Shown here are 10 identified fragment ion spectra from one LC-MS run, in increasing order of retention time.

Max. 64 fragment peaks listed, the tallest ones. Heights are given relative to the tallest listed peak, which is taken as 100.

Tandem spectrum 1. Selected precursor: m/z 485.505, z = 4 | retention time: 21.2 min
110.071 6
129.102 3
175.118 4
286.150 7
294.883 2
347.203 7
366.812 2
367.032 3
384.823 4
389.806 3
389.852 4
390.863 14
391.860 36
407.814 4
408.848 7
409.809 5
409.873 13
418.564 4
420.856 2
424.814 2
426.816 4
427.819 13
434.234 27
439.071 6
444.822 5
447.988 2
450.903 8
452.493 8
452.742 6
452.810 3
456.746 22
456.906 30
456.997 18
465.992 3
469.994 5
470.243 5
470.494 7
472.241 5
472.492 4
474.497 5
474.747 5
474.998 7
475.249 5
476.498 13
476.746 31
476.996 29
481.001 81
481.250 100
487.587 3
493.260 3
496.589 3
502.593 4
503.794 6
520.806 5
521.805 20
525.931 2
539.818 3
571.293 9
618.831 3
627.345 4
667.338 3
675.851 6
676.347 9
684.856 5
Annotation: 175.118 [y_1]; 347.203 [y_3]; 434.234 [y_4]; 571.293 [y_5]; 286.150 [y_5^2]; 456.746 [y_16^4]; 627.345 [b_11^2]; 418.564 [b_11^3]; 684.856 [b_12^2]; 456.906 [b_12^3]; 502.593 [b_13^3]; 618.831 [b_11-17^2]; 675.851 [b_12-18^2]; 676.347 [b_12-17^2]; 481.001 [parent-18^4]; 481.250 [parent-17^4]; 110.071 [immonium H]; 456.997 [y_16^4 13C]
Candidate: DGRRTLRVQGNDHSATR (very likely, 90%)
Elemental formula: C76H131N33O27
Cleavages seen: 6 of 16
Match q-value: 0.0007
Organism: Homo sapiens
Order not shown by the fragments: G2-N11, A15-T16

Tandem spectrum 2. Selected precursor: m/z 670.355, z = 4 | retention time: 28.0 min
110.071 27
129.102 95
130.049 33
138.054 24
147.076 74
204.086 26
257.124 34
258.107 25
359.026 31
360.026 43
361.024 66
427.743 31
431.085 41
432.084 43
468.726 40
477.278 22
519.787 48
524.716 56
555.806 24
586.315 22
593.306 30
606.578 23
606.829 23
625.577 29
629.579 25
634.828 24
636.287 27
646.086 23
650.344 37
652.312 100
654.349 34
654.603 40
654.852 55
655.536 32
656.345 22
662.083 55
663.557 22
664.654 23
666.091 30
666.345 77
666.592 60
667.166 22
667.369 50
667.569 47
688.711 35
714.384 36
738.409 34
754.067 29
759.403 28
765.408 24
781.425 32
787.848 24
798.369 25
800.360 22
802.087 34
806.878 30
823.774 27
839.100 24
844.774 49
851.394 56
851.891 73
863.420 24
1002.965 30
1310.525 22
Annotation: 147.076 [y_1]; 806.878 [y_12^2]; 863.420 [y_13^2]; 427.743 [b_7^2]; 477.278 [b_8^2]; 759.403 [b_18^3]; 802.087 [b_19^3]; 844.774 [b_20^3]; 130.049 [y_1-17]; 257.124 [y_2-18]; 258.107 [y_2-17]; 798.369 [y_12-17^2]; 654.349 [parent-64^4]; 666.091 [parent-17^4]; 110.071 [immonium H]; 654.603 [parent-64^4 13C]; 654.852 [parent-64^4 13C2]; 666.345 [parent-17^4 13C]; 666.592 [parent-17^4 13C2]
Candidate: KRELQQAVLHM[Oxidation]EQRKQQQQQQ (very likely, 90%)
Elemental formula: C110H188N40O36S
Cleavages seen: 6 of 20
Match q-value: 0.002
Organism: Homo sapiens
Order not shown by the fragments: K1-A7, H10-Q18

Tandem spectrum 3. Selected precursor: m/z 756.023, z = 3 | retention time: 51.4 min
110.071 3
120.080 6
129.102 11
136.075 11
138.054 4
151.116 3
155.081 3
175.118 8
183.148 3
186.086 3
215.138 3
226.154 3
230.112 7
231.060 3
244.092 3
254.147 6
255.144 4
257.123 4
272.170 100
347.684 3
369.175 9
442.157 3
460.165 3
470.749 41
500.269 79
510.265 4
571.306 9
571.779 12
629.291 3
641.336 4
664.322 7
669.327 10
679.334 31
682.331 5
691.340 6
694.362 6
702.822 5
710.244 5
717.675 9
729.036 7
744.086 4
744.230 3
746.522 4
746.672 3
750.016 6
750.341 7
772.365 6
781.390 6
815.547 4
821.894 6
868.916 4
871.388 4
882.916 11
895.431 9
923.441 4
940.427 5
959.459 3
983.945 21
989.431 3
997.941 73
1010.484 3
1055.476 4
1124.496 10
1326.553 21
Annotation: 175.118 [y_1]; 272.170 [y_2]; 470.749 [y_9^2]; 571.779 [y_11^2]; 629.291 [y_12^2]; 702.822 [y_13^2]; 679.334 [y_18^3]; 717.675 [y_19^3]; 231.060 [b_2]; 460.165 [b_4]; 1124.496 [b_9]; 1326.553 [b_11]; 997.941 [b_18^2]; 255.144 [y_2-17]; 694.362 [y_6-17]; 347.684 [y_6-17^2]; 781.390 [y_7-17]; 772.365 [y_14-17^2]; 821.894 [y_15-17^2]; 895.431 [y_16-17^2]; 959.459 [y_17-17^2]; 442.157 [b_4-18]; 989.431 [b_18-17^2]; 750.016 [parent-18^3]; 750.341 [parent-17^3]; 230.112 [internal-TQ]; 120.080 [immonium F]
Candidate: DDTQFVRFDSDAASPRGEPR (very likely, 90%)
Elemental formula: C95H144N30O35
Cleavages seen: 9 of 19
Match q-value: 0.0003
Organism: Homo sapiens
Order not shown by the fragments: T3-Q4, F5-R7, S10-D11, A12-E18

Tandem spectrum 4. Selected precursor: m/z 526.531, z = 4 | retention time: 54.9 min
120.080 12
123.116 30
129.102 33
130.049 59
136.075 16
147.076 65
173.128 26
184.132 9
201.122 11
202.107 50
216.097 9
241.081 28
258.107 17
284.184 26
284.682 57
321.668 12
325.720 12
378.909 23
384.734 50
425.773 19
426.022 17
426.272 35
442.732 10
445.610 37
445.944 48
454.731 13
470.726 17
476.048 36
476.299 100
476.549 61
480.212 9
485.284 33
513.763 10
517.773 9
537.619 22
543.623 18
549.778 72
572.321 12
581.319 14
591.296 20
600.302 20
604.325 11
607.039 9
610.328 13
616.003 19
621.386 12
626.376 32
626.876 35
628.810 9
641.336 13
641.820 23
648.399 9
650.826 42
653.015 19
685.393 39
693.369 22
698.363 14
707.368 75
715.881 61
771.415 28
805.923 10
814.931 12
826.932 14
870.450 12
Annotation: 147.076 [y_1]; 610.328 [y_11^2]; 321.668 [b_5^2]; 442.732 [b_7^2]; 549.778 [b_9^2]; 600.302 [b_10^2]; 650.826 [b_11^2]; 707.368 [b_12^2]; 771.415 [b_13^2]; 814.931 [b_14^2]; 543.623 [b_14^3]; 581.319 [b_15^3]; 653.015 [b_17^3]; 130.049 [y_1-17]; 258.107 [y_2-17]; 120.080 [b_2-17^2]; 591.296 [b_10-18^2]; 641.820 [b_11-18^2]; 698.363 [b_12-18^2]; 805.923 [b_14-18^2]
Candidate: VRDRDLEVDTTLKSLSQQ (near certain, 99%)
Elemental formula: C87H151N27O33
Cleavages seen: 10 of 17
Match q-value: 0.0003
Organism: Homo sapiens
Order not shown by the fragments: V1-D5, L6-E7, V8-D9, S16-Q17

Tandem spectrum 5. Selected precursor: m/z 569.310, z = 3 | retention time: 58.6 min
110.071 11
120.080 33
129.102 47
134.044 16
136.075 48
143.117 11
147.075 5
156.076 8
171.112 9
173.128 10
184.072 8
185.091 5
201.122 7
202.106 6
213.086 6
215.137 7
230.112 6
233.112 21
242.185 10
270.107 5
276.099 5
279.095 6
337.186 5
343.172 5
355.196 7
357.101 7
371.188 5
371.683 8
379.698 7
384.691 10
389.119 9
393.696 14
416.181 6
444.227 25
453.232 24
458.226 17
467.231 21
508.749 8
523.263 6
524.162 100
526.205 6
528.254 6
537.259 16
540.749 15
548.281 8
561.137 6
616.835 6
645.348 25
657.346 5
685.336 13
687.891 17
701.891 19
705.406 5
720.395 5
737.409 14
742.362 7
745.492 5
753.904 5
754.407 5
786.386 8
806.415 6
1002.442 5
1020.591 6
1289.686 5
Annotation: 134.044 [y_1]; 233.112 [y_2]; 242.185 [b_2]; 745.492 [b_6]; 1020.591 [b_8]; 616.835 [b_10^2]; 1289.686 [b_11]; 645.348 [b_11^2]; 701.891 [b_12^2]; 737.409 [b_13^2]; 270.107 [internal-PDG]; 136.075 [immonium Y]
Candidate: LKLKYVM[Oxidation]QPDGIAVD (near certain, 99%)
Elemental formula: C77H128N18O23S
Cleavages seen: 8 of 14
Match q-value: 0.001
Organism: Homo sapiens
Order not shown by the fragments: L1-K2, L3-V6, M7-Q8, P9-D10

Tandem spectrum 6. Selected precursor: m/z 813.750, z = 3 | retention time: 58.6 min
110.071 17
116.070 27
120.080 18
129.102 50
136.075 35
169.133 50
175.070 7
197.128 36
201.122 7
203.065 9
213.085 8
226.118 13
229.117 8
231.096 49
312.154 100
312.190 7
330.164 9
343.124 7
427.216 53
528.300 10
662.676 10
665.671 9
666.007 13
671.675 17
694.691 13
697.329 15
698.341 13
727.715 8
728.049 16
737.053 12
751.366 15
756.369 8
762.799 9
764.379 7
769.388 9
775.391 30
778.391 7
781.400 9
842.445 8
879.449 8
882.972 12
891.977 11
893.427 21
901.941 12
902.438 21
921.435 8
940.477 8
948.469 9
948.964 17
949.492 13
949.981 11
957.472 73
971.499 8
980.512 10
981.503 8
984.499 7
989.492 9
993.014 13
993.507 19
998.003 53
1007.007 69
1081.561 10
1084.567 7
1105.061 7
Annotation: 116.070 [y_1]; 231.096 [y_2]; 330.164 [y_3]; 427.216 [y_4]; 764.379 [b_13^2]; 893.427 [b_16^2]; 957.472 [b_17^2]; 1007.007 [b_18^2]; 1105.061 [b_20^2]; 213.085 [y_2-18]; 312.154 [y_3-18]; 948.469 [b_17-18^2]; 948.964 [b_17-17^2]; 998.003 [b_18-18^2]; 203.065 [a_2]; 169.133 [internal-VP-28]; 197.128 [internal-VP]
Candidate: DDGTGQKQIWRIEGSNKVPVDP (very likely, 90%)
Elemental formula: C105H167N31O36
Cleavages seen: 7 of 21
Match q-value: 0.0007
Organism: Homo sapiens
Order not shown by the fragments: D1-E13, G14-N16

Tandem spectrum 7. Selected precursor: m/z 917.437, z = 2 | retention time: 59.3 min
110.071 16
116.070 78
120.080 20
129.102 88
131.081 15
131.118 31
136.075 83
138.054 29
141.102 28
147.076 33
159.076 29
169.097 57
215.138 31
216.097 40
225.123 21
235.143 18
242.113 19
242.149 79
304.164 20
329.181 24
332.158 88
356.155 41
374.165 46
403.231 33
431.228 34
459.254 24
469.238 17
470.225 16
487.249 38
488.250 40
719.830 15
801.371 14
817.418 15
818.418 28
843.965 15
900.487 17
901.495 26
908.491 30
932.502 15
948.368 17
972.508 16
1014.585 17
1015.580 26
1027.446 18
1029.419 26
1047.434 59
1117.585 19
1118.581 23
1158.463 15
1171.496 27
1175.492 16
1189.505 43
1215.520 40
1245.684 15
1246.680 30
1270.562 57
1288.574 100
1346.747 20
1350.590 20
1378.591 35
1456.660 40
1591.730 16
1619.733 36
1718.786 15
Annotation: 116.070 [y_1]; 215.138 [y_2]; 242.149 [b_2]; 329.181 [b_3]; 1189.505 [b_10]; 1288.574 [b_11]; 1456.660 [b_13]; 1619.733 [b_14]; 1718.786 [b_15]; 431.228 [y_4-18]; 225.123 [b_2-17]; 1171.496 [b_10-18]; 1270.562 [b_11-18]; 719.830 [b_13-18^2]; 1591.730 [a_14]; 332.158 [internal-PAY]; 110.071 [immonium H]; 136.075 [immonium Y]
Candidate: IQSTYDQDHTVPAYVP (very likely, 90%)
Elemental formula: C82H120N20O28
Cleavages seen: 7 of 15
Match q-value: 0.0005
Organism: Homo sapiens
Order not shown by the fragments: I1-Q2, T4-T10, P12-A13

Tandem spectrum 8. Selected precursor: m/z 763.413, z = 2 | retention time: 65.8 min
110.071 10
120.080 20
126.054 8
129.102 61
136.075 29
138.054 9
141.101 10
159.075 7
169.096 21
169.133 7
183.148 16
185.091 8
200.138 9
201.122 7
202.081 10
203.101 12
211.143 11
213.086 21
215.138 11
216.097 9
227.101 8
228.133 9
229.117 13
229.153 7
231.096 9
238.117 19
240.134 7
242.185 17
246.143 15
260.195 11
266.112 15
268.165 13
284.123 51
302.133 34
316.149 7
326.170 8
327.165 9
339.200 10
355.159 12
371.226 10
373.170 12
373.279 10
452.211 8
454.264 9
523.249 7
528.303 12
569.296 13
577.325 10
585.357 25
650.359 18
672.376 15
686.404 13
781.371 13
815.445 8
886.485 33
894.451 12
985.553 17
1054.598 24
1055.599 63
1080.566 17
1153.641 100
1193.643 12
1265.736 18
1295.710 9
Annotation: 260.195 [y_2]; 373.279 [y_3]; 585.357 [y_5]; 686.404 [y_6]; 815.445 [y_7]; 886.485 [y_8]; 985.553 [y_9]; 1153.641 [y_11]; 577.325 [y_11^2]; 1295.710 [y_13]; 231.096 [b_2]; 302.133 [b_3]; 373.170 [b_4]; 242.185 [y_2-18]; 213.086 [b_2-18]; 284.123 [b_3-18]; 355.159 [b_4-18]; 452.211 [b_5-18]; 523.249 [b_6-18]; 203.101 [a_2]; 240.134 [internal-AAP]; 268.165 [internal-PAV]; 326.170 [internal-PDI]; 339.200 [internal-APAV]; 454.264 [internal-PDIK]
Candidate: ETAAPAVAETPDIKL (near certain, 99%)
Elemental formula: C67H112N16O24
Cleavages seen: 10 of 14
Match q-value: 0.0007
Organism: Homo sapiens
Order not shown by the fragments: E1-T2, P5-A6, P11-D12, K14-L15

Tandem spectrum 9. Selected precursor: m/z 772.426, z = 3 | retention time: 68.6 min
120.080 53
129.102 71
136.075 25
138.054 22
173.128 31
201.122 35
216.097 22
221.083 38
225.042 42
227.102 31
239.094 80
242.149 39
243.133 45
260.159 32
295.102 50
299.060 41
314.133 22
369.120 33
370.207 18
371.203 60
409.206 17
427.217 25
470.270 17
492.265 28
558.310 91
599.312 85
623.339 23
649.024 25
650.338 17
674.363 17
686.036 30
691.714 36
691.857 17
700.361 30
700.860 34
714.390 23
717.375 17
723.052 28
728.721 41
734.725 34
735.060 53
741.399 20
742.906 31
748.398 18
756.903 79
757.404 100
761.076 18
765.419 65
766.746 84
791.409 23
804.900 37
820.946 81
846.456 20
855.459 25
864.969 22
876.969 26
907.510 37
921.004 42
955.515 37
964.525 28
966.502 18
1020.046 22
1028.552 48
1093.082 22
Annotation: 260.159 [y_2]; 470.270 [b_4]; 741.399 [b_6]; 371.203 [b_6^2]; 492.265 [b_8^2]; 599.312 [b_10^2]; 700.361 [b_12^2]; 756.903 [b_13^2]; 820.946 [b_14^2]; 921.004 [b_16^2]; 964.525 [b_17^2]; 1028.552 [b_18^2]; 242.149 [y_2-18]; 243.133 [y_2-17]; 370.207 [y_3-18]; 966.502 [b_8-17]; 855.459 [b_15-18^2]; 955.515 [b_17-18^2]; 1020.046 [b_18-17^2]; 766.746 [parent-17^3]; 700.860 [b_12^2 13C]; 757.404 [b_13^2 13C]
Candidate: VVRDRDLEVDTTLKSLSQQI (near certain, 99%)
Elemental formula: C98H171N29O35
Cleavages seen: 10 of 19
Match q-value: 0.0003
Organism: Homo sapiens
Order not shown by the fragments: V1-D4, R5-D6, L7-E8, V9-D10, S15-L16, Q19-I20

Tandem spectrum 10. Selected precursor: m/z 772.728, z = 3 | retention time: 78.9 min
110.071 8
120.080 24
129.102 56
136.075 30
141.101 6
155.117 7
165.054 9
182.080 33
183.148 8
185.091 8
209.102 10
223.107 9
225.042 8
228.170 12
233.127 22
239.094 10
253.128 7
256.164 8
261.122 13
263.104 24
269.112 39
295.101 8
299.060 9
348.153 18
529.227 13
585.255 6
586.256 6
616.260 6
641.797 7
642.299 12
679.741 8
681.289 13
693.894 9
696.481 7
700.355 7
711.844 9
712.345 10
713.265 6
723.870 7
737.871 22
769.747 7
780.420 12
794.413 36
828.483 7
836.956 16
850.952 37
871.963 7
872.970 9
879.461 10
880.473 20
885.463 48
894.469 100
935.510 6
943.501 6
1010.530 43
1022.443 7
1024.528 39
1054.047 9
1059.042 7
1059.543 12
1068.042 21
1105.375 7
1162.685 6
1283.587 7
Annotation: 182.080 [y_1]; 269.112 [y_2]; 529.227 [y_4]; 616.260 [y_5]; 737.871 [b_14^2]; 794.413 [b_15^2]; 850.952 [b_16^2]; 894.469 [b_17^2]; 1024.528 [b_19^2]; 1068.042 [b_20^2]; 885.463 [b_17-18^2]; 1059.042 [b_20-18^2]; 185.091 [internal-SP]; 233.127 [internal-PY-28]; 256.164 [internal-IAA]; 261.122 [internal-PY]; 348.153 [internal-SPY]; 136.075 [immonium Y]; 1059.543 [b_20-18^2 13C]
Candidate: TANDSGPRRYTIAALLSPYSY (very likely, 90%)
Elemental formula: C103H158N28O33
Cleavages seen: 6 of 20
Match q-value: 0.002
Organism: Homo sapiens
Order not shown by the fragments: T1-A14, P18-Y19

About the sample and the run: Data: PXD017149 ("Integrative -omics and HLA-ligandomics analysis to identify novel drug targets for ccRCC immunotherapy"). Organism of origin: Homo sapiens. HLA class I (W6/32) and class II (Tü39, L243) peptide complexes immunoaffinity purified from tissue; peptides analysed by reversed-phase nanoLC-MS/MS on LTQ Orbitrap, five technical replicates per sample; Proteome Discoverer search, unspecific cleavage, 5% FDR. Sample conditions: material: tumor tissue; clinical group: clear cell renal cell carcinoma; extract: HLA class II peptides (Tü39 and L243 immunoprecipitation). Enzyme: none (no digestion step). Setup: LTQ Orbitrap, HCD.